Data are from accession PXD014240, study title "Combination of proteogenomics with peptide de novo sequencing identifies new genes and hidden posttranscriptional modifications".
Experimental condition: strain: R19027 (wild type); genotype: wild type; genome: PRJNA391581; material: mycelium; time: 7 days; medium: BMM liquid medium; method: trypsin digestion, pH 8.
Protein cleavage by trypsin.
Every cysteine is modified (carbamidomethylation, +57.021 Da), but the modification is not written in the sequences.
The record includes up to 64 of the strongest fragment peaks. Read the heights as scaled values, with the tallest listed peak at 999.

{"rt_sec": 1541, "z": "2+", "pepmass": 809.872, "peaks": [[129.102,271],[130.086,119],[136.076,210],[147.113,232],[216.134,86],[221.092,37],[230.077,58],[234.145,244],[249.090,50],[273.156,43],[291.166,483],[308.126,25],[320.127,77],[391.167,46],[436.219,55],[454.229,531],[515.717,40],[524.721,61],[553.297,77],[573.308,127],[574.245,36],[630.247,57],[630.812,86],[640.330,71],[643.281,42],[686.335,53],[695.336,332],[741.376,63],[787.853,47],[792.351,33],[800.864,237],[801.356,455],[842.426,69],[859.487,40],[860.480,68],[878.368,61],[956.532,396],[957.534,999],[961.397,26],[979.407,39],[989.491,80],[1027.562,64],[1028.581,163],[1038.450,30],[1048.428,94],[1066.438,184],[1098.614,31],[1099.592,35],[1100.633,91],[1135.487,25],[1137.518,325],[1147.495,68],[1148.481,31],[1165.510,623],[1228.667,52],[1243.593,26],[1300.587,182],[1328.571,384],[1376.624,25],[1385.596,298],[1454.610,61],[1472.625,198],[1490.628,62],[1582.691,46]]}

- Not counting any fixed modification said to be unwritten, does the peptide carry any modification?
  Nope.

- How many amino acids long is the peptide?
  14 amino acid residues.

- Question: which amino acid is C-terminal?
  Lysine (K)

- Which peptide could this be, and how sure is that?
  NDEDRFTTSVYGSK (secure)

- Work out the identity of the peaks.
  129.102 (y1-H2O) | 130.086 (y1-NH3) | 136.076 (Y immonium) | 147.113 (y1) | 216.134 (y2-H2O) | 221.092 (int YG) | 230.077 (b2) | 234.145 (y2) | 273.156 (y3-H2O) | 291.166 (y3) | 308.126 (int YGS) | 436.219 (y4-H2O) | 454.229 (y4) | 524.721 (b9-H2O^2) | 553.297 (y5) | 630.247 (b5) | 630.812 (y11^2) | 640.330 (y6) | 686.335 (y12-H2O^2) | 695.336 (y12^2) | 741.376 (y7) | 800.864 (prec-H2O^2) | 801.356 (prec-NH3^2) | 842.426 (y8) | 878.368 (b7) | 961.397 (b8-H2O) | 979.407 (b8) | 989.491 (y9) | 1038.450 (a9) | 1048.428 (b9-H2O) | 1066.438 (b9) | 1137.518 (a10) | 1147.495 (b10-H2O) | 1148.481 (b10-NH3) | 1165.510 (b10) | 1243.593 (y11-NH3) | 1328.571 (b11) | 1385.596 (b12) | 1454.610 (b13-H2O) | 1472.625 (b13)

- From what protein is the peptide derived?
  Glutamate decarboxylase (SMACR_12755, A0A8S8ZNC3), residues 34 to 47.

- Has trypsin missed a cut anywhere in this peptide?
  Yes, 1; the enzyme did not cut after R5.

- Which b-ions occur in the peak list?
  b2, b5, b7, b8, b9, b10, b11, b12 and b13.